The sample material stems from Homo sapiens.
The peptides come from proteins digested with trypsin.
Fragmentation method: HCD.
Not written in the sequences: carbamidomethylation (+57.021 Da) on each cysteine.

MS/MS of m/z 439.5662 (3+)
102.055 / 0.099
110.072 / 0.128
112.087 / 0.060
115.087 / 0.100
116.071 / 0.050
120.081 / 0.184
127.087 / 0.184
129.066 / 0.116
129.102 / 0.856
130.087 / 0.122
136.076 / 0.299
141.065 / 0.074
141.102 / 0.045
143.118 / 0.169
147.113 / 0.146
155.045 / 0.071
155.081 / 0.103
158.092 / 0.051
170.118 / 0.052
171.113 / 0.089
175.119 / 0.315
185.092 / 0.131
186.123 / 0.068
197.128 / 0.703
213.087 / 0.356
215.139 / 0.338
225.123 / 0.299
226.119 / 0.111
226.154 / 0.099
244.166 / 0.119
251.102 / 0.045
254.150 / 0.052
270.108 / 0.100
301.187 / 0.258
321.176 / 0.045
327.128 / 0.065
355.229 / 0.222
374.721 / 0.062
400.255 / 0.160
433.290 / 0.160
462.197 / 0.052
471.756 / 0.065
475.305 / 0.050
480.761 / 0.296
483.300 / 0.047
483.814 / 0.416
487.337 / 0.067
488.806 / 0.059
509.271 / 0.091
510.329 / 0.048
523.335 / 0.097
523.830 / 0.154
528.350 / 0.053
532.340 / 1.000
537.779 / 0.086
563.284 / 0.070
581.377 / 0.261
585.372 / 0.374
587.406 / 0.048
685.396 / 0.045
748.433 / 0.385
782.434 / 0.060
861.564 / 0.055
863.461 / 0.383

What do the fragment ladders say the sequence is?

The 3+ precursor at m/z 439.5662 corresponds to a neutral mass of 1315.677 Da.

Beginning at water plus a proton (19.018), read the y ions from the C-terminus:
y1 147.113: +128.095 = K
y2 244.166: +97.053 = P
y3 301.187: +57.021 = G
y4 400.255: +99.068 = V
y5 528.350: +128.095 = K
y6 585.372: +57.022 = G
y7 748.433: +163.061 = Y
y8 863.461: +115.028 = D
The gap from the last y ion to the whole peptide (MH+) is 453.22, which corresponds to a stretch of undetermined residues

Partial sequence: <453.22>DYGKVGPK.

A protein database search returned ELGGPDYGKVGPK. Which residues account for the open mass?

453.22 = ELGGP (calculated 453.222)
The peptide's calculated mass is 1315.677 Da.

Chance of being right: 99%
Fragment matches: 102.055 is a1, 129.102 is y1-H2O, 130.087 is y1-NH3, 136.076 is imm(Y), 147.113 is y1, 215.139 is a2, 225.123 is b2-H2O, 226.154 is y2-H2O, 244.166 is y2, 254.150 is VGP internal, 270.108 is GPD internal, 301.187 is y3, 327.128 is GGPD internal, 374.721 is y7^2, 400.255 is y4, 471.756 is y9-H2O^2, 480.761 is y9^2, 509.271 is y10^2, 528.350 is y5, 537.779 is y11^2, 585.372 is y6, 748.433 is y7, 863.461 is y8